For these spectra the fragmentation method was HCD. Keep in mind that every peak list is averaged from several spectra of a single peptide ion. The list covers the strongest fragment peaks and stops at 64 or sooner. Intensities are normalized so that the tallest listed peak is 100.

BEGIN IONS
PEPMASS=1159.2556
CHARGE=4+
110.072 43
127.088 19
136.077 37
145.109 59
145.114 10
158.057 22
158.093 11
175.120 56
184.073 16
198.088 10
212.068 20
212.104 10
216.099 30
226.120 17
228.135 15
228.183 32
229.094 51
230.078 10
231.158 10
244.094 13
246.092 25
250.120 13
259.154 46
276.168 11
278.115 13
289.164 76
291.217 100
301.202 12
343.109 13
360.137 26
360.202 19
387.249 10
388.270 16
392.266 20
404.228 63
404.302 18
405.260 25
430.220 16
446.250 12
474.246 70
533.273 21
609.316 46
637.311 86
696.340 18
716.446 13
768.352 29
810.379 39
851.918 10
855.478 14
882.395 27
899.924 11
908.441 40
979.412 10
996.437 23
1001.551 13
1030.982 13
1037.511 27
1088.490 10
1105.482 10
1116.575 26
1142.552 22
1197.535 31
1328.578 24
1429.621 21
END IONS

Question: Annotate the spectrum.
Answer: Imm-Y = 136.08, tag ion = 145.11, y1-NH3 = 158.09, y1 = 175.12, internal-TN-H2O = 198.09, internal-TN = 216.10, internal-NI = 228.14, internal-NN = 229.09, internal-ND = 230.08, a1 = 231.16, internal-MN = 246.09, internal-NY-CO = 250.12, b1 = 259.15, y2 = 276.17, internal-NY = 278.12, internal-MNN = 360.14, b2 = 360.20, internal-NK(itraq4) = 387.25, y4 = 404.23, a3 = 446.25, b3 = 474.25, y5 = 533.27, a4 = 609.32, b4 = 637.31, y6 = 696.34, b5 = 768.35, y7 = 810.38, b6 = 882.40, y14-NH3++ = 899.92, y14++ = 908.44, b7-NH3 = 979.41, b7 = 996.44, y9 = 1037.51, y10 = 1197.54, y11 = 1328.58, y12 = 1429.62

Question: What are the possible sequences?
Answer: (itraq4)-NTNYMNNMNNMNNMNNK(itraq4)NDEDNK(itraq4)TMC(cam)NINYEGATR (confidence 0.99)